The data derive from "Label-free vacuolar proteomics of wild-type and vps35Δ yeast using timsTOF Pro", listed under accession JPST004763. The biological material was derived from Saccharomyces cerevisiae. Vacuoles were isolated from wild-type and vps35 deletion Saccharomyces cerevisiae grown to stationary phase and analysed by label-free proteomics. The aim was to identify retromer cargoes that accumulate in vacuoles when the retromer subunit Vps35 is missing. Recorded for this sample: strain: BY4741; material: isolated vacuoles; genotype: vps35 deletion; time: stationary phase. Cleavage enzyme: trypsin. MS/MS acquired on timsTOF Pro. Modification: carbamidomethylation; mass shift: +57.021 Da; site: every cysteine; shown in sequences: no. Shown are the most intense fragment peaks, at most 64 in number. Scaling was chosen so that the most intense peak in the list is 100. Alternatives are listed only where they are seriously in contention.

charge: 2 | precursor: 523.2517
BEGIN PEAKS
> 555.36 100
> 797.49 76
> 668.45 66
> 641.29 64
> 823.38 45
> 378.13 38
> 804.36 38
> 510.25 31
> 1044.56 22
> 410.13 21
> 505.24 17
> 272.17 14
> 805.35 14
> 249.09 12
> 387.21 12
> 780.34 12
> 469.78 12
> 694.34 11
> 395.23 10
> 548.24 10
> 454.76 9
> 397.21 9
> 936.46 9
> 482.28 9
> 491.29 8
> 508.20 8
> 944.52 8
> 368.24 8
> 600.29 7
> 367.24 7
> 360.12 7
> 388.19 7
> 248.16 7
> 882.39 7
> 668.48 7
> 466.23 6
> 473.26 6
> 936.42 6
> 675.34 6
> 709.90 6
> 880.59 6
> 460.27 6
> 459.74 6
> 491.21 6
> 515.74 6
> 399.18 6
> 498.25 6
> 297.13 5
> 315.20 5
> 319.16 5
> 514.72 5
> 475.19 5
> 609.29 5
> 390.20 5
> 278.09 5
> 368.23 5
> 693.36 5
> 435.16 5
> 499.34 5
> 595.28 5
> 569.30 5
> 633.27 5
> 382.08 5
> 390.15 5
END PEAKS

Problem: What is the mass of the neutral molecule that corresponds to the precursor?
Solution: M = (m/z − 1.00728) × 2 = 1044.489 Da.

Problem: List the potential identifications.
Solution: QLYMDFTK
Certainty: confident, 99%

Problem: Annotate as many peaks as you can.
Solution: {"248.16": "y2", "387.21": "b3-H2O", "388.19": "b3-NH3", "395.23": "y3", "410.13": "internal-YMD", "510.25": "y4", "633.27": "b5-H2O", "641.29": "y5", "780.34": "b6-H2O", "804.36": "y6"}

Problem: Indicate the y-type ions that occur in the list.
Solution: y2, y3, y4, y5 and y6.

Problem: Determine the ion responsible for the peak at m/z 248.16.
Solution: The peak at m/z 248.16 comes from y2, that is, the last 2 residues (TK), charge 1+.